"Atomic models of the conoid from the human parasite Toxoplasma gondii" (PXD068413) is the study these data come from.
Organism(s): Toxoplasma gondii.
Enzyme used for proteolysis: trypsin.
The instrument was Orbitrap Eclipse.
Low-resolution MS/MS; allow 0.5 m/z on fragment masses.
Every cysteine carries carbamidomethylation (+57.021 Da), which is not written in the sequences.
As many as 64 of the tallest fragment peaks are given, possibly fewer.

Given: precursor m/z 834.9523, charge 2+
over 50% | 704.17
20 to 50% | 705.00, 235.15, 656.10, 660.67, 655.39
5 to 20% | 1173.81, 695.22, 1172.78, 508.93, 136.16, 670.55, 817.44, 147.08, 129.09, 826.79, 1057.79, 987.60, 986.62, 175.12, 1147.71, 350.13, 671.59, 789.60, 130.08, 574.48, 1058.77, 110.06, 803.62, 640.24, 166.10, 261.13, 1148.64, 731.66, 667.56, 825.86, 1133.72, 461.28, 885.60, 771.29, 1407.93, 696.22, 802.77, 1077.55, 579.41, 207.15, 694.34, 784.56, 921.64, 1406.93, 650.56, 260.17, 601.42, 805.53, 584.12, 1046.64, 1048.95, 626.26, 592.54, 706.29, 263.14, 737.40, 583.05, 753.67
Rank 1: YVPHDATTNPSLLLK
Certainty: near certain, 99%
Alternative assignments: none
Mods: none
Monoisotopic mass: 1667.8883 Da
Error: +1.1 ppm
Share of listed intensity explained: 40%
Backbone bonds with an ion: 7 of 14
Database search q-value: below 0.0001
Source protein: transaldolase (TGME49_229360, S8F088)
Observed mass: 1667.890 Da
Peak identities: 704.17 [y13^2+], 235.15 [a2], 655.39 [a6 or y12^2+], 695.22 [y13-H2O^2+], 1172.78 [y11], 670.55 [y6], 147.08 [y1], 129.09 [y1-H2O], 1057.79 [y10], 986.62 [y9], 1058.77 [y10 isotope], 110.06 [Imm-H], 1407.93 [y13 isotope], 1406.93 [y13], 260.17 [y2], 263.14 [b2]